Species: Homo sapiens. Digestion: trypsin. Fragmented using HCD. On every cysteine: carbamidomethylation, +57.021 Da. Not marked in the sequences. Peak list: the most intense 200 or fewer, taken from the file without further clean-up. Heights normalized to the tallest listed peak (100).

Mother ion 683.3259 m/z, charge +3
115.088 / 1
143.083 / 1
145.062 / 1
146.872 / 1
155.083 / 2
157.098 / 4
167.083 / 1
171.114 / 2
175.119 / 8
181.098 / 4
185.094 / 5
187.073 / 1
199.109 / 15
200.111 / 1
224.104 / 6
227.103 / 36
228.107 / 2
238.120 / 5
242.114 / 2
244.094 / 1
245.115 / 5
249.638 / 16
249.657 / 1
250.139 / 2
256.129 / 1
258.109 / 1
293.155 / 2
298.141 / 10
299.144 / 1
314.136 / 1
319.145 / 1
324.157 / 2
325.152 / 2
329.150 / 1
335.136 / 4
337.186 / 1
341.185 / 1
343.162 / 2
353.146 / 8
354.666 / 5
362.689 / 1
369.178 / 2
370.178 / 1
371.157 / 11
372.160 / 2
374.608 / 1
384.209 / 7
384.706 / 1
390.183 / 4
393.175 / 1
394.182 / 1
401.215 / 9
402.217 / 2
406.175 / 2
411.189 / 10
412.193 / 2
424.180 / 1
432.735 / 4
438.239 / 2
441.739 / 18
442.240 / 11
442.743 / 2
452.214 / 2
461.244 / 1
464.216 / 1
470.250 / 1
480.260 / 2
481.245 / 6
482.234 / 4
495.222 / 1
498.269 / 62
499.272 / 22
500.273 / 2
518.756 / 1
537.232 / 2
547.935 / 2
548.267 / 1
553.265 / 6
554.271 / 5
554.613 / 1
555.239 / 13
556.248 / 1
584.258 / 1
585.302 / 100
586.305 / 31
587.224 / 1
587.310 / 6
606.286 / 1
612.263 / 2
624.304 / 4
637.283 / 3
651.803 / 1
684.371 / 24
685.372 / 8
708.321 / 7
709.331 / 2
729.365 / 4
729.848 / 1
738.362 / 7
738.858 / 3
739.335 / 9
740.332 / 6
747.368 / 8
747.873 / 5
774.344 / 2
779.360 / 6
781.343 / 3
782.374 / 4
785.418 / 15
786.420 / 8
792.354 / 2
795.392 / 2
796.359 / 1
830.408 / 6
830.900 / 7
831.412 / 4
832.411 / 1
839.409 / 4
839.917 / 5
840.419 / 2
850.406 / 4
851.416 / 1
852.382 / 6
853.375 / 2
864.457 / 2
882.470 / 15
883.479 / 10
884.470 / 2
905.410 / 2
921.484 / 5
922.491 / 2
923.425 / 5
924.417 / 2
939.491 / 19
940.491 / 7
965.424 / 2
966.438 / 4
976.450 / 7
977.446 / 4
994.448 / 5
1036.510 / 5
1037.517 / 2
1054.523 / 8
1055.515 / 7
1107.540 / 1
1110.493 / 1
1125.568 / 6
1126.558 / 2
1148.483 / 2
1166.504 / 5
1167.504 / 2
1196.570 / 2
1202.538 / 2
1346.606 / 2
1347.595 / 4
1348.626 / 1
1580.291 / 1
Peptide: GSPEPSPEAAADGPTVSPPER
Probability: 99%
Calculated monoisotopic mass: 2046.9494 Da
Mass error: +3.1 ppm
Bond coverage: 15 of 20
Observed mass: 2046.956 Da
Labelled peaks:
175.119: y1
401.215: y3
498.269: y4
249.638: y4++
585.302: y5
293.155: y5++
785.418: y7
882.470: y8
441.739: y8++
939.491: y9
470.250: y9++
1054.523: y10
1125.568: y11
747.368: y15++
839.409: y17++
145.062: b2
242.114: b3
371.157: b4
555.239: b6
781.343: b8
852.382: b9
923.425: b10
994.448: b11
1166.504: b13
480.260: y4-H2O
481.245: y4-NH3
384.209: y7-H2O++
864.457: y8-H2O
432.735: y8-H2O++
921.484: y9-H2O
461.244: y9-H2O++
1036.510: y10-H2O
518.756: y10-H2O++
1107.540: y11-H2O
738.362: y15-H2O++
782.374: y16-NH3++
830.408: y17-H2O++
830.900: y17-NH3++
224.104: b3-H2O
353.146: b4-H2O
537.232: b6-H2O
905.410: b10-H2O
976.450: b11-H2O
1148.483: b13-H2O
1346.606: b15-H2O
343.162: a4
115.088: internal AA-CO
143.083: internal AA
155.083: internal GP
157.098: internal SP-CO
167.083: internal SP-H2O
171.114: internal PT-CO
181.098: internal PT-H2O
185.094: internal SP
187.073: internal AD
199.109: internal PT
227.103: internal PE
238.120: internal GPT-H2O
244.094: internal ADG
256.129: internal GPT
258.109: internal AAD
298.141: internal PEA
314.136: internal SPE
324.157: internal PEP
369.178: internal PEAA
411.189: internal SPEP
553.265: internal PSPEAA
637.283: internal PEPSPE
200.111: internal PT iso1
228.107: internal PE iso1
250.139: y4++ iso1
299.144: internal PEA iso1
370.178: internal PEAA iso1
372.160: b4 iso1
402.217: y3 iso1
412.193: internal SPEP iso1
442.240: y8++ iso1
442.743: y8++ iso2
499.272: y4 iso1
500.273: y4 iso2
586.305: y5 iso1
587.310: y5 iso2
738.858: y15-H2O++ iso1
747.873: y15++ iso1
786.420: y7 iso1
839.917: y17++ iso1
840.419: y17++ iso2
883.479: y8 iso1
922.491: y9-H2O iso1
940.491: y9 iso1
977.446: b11-H2O iso1
1037.517: y10-H2O iso1
1167.504: b13 iso1